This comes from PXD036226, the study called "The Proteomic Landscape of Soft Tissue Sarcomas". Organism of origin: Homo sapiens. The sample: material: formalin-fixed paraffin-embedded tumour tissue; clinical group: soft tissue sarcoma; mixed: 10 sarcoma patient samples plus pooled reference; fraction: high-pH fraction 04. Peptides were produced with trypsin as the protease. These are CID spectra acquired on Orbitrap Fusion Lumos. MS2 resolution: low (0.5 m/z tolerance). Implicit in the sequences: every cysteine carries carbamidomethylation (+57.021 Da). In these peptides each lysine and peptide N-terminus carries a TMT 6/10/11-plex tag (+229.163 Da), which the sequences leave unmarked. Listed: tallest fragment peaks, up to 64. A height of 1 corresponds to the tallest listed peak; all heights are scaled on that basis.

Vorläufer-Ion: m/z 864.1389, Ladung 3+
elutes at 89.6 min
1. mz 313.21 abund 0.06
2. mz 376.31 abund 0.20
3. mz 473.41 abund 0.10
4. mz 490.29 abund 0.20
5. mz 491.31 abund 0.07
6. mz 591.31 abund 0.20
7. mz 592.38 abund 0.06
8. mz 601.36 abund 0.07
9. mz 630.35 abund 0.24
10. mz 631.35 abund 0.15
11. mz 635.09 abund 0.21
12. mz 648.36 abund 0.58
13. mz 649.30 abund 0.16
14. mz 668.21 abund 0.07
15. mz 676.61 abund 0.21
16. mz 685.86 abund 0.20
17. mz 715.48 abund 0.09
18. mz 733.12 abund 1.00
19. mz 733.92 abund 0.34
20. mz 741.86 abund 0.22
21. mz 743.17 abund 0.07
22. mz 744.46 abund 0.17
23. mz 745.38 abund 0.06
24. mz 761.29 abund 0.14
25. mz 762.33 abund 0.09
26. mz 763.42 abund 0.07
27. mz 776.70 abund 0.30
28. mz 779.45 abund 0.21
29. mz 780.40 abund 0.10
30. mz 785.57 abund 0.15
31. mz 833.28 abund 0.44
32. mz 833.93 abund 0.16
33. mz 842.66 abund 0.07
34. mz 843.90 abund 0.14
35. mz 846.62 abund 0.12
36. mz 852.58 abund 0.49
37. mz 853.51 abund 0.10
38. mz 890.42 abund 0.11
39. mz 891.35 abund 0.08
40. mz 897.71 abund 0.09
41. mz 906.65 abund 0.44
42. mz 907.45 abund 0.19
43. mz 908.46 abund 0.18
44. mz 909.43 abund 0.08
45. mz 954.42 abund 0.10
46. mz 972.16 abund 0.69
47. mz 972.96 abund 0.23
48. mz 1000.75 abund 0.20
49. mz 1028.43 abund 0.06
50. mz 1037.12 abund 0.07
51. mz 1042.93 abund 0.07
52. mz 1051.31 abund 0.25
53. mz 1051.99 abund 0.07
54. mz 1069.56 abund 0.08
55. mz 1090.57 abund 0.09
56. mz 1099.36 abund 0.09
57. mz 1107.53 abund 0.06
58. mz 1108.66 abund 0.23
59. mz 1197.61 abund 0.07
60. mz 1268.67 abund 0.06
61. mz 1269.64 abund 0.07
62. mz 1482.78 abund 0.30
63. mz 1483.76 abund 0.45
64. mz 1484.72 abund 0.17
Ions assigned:
  376.31 y1
  490.29 y2
  591.31 y3
  648.36 y4
  779.45 y5
  908.46 y6
  1108.66 y8
  744.46 b5
  954.42 b7
  1069.56 b8
  1197.61 b9
  1268.67 b10
  635.09 b10(2+)
  685.86 b11(2+)
  1482.78 b12
  741.86 b12(2+)
  785.57 b13(2+)
  906.65 b15(2+)
  972.16 b16(2+)
  1000.75 b17(2+)
  1051.31 b18(2+)
  630.35 y4-18
  890.42 y6-18
  1090.57 y8-18
  676.61 b11-18(2+)
  733.12 b12-18(2+)
  776.70 b13-18(2+)
  833.28 b14-18(2+)
  897.71 b15-18(2+)
  491.31 y2 M+1
  592.38 y3 M+1
  649.30 y4 M+1
  745.38 b5 M+1
  780.40 y5 M+1
  891.35 y6-18 M+1
  909.43 y6 M+1
Peptide call: LGTDQPLDQATISLQ[Deamidated]MGTNK, 90%
Modifications: deamidation on Q15
Formula: C105[13C]8H190N26[15N]2O38S
Monoisotopic mass: 2589.3726 Da
Share of listed intensity explained: 67%
Backbone bonds with an ion: 14 of 19
Protein: Calponin-1 (CNN1, P51911)
Organism: Homo sapiens
Observed mass: 2589.395 Da
Order taken from the database: L1-Q5, P6-L7